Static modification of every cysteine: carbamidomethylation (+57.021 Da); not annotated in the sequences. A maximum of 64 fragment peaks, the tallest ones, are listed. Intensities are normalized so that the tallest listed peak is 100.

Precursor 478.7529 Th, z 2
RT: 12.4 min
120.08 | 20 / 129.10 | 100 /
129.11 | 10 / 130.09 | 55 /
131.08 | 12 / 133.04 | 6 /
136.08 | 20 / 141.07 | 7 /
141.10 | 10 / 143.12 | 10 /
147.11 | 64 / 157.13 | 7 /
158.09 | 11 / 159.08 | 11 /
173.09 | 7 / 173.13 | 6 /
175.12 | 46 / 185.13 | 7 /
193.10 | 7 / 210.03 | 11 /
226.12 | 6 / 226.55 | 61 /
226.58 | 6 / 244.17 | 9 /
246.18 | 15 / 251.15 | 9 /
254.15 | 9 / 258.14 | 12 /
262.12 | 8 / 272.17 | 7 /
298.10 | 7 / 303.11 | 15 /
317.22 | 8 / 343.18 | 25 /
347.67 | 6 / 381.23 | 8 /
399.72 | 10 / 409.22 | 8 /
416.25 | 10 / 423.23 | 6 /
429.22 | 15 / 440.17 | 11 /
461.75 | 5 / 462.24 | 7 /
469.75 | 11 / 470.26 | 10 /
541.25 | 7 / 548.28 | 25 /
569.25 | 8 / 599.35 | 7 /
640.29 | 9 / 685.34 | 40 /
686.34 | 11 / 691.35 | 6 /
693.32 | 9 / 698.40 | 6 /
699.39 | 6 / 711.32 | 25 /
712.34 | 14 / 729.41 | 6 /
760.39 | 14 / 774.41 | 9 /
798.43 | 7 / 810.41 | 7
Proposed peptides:
1. GTLHCAAVK (confidence 99%)
Formula: C40H69N13O12S
Theoretical neutral mass: 955.4909 Da
Explained intensity: 55%
Cleavages seen: 7 of 8
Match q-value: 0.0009
Stretches of unproven order: G1-T2
What each peak is: 129.10 [y1-H2O]; 130.09 [y1-NH3]; 131.08 [a2]; 133.04 [imm. C(cam)]; 141.07 [b2-H2O]; 147.11 [y1]; 159.08 [b2]; 244.17 [a3]; 246.18 [y2]; 254.15 [b3-H2O]; 303.11 [int. CAA]; 317.22 [y3]; 343.18 [y6(2+)]; 381.23 [a4]; 399.72 [y7(2+)]; 409.22 [b4]; 440.17 [int. HCAA]; 469.75 [prec-H2O(2+)]; 541.25 [a5]; 548.28 [y5]; 569.25 [b5]; 640.29 [b6]; 685.34 [y6]; 693.32 [b7-H2O]; 711.32 [b7]; 798.43 [y7]; 810.41 [b8]

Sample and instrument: Sample conditions: material: tomb wall material. The proteins were cleaved with trypsin. Spectra were acquired by HCD fragmentation; the instrument was Orbitrap Exploris 480.